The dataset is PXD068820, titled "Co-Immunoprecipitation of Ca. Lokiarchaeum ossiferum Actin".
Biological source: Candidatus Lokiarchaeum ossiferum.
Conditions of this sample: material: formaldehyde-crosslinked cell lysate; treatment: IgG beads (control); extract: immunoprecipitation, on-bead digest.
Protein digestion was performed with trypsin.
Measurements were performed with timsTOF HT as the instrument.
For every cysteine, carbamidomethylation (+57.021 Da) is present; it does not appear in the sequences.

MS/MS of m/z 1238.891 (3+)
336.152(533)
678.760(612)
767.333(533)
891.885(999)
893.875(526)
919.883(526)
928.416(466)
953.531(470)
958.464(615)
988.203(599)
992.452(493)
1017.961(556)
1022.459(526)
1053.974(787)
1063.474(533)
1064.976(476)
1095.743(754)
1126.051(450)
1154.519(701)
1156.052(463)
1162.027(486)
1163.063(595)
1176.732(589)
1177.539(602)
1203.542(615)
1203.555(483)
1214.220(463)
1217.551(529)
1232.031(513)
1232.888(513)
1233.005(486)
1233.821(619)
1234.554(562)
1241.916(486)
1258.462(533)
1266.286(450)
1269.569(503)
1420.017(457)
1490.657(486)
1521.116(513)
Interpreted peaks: none made
Best match: not identified